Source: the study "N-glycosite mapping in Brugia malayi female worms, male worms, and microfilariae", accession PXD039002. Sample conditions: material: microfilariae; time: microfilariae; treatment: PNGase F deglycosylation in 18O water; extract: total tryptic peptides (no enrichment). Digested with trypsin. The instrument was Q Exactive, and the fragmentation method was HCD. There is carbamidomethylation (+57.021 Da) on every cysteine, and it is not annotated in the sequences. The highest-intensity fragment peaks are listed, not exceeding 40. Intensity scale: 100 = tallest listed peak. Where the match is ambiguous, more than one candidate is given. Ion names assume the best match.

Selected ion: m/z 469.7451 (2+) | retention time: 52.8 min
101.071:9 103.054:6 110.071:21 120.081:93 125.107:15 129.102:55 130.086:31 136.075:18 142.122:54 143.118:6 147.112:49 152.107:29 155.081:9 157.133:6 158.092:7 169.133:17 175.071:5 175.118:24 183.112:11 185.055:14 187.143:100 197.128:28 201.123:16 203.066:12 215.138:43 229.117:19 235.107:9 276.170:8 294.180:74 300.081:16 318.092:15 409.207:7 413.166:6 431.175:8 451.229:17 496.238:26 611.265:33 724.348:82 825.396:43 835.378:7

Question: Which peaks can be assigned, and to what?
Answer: 120.081 = immonium F, 129.102 = y1-H2O, 130.086 = y1-NH3, 147.112 = y1, 175.071 = internal-DS-CO, 185.055 = internal-DS-H2O, 187.143 = a2, 197.128 = b2-H2O, 201.123 = internal-LD-CO, 203.066 = internal-DS, 215.138 = b2, 229.117 = internal-LD, 276.170 = y2-H2O, 294.180 = y2, 300.081 = internal-DSD-H2O, 318.092 = internal-DSD, 409.207 = y3, 431.175 = internal-LDSD, 496.238 = y4, 611.265 = y5, 724.348 = y6, 825.396 = y7

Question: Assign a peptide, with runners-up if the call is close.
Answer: LTLDSDFK (99%)

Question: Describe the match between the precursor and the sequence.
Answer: Taking 469.7451 as the calculated m/z, the error equals 0.0 ppm.

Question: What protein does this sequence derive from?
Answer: Acyl carrier protein (Bm14732, A0A0K0J1K2), residues 79 to 86.

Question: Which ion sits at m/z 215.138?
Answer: The ion observed at m/z 215.138 is b2. It represents the first 2 residues (LT), charge 1+.